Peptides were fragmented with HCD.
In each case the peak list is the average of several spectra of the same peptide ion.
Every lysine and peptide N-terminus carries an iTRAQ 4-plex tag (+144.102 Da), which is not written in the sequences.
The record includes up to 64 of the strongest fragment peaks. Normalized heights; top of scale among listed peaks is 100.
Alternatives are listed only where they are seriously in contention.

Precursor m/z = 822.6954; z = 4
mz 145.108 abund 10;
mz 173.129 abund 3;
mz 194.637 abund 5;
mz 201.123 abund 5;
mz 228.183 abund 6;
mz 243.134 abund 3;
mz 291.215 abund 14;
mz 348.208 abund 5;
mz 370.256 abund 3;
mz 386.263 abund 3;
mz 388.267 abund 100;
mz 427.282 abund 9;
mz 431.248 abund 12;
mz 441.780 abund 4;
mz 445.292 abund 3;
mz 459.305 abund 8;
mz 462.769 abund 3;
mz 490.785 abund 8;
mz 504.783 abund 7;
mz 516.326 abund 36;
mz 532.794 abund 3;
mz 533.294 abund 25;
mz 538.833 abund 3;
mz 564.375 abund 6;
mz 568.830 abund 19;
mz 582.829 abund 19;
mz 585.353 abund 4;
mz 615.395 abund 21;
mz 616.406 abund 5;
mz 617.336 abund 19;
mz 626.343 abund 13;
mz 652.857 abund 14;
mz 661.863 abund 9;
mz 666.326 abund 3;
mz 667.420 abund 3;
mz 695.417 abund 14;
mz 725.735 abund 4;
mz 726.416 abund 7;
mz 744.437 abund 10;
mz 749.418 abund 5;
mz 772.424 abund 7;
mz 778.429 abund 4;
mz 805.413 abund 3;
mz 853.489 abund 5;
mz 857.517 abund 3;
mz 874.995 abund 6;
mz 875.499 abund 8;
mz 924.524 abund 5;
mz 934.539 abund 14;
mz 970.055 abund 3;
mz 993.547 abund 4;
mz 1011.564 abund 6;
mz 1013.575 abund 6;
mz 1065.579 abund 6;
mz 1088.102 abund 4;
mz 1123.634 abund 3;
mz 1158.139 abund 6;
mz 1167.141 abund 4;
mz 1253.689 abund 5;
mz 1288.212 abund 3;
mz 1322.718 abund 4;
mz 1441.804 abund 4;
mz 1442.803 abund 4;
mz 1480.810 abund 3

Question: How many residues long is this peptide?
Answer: Residue count: 26.

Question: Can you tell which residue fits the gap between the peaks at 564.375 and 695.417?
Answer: The difference is 131.042, which corresponds to methionine (M), residue mass 131.040.

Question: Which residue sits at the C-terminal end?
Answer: It is lysine (K).

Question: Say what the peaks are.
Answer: 145.11 cleaved tag, 173.13 internal SL-CO, 194.64 y2^2, 201.12 internal SL, 243.13 internal LE, 291.22 y1, 348.21 b3^2, 370.26 y2-H2O, 388.27 y2, 427.28 internal PGK, 431.25 b5-H3PO4^2, 459.31 y3, 504.78 b6-H3PO4^2, 516.33 y4, 533.29 b7-H3PO4^2, 564.38 b2, 582.83 b8-H3PO4^2, 615.40 y5, 616.41 y5 iso1, 626.34 b9-H3PO4^2, 661.86 b10-H3PO4^2, 666.33 b9-H2O^2, 667.42 a3, 695.42 b3, 744.44 y6, 857.52 y7, 875.00 b13-H3PO4^2, 875.50 b13-H3PO4^2 iso1, 934.54 y16^2, 970.06 y17^2, 1013.58 y18^2, 1065.58 b7-H3PO4, 1088.10 b17-H3PO4^2, 1167.14 b19-H3PO4^2, 1288.21 b21-H3PO4^2, 1322.72 b10-H3PO4, 1441.80 y13, 1442.80 y13 iso1

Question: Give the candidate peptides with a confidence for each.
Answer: FKMPS[Phospho]FGVSAPGKPSLEASLEVGAPK
Match probability: 0.99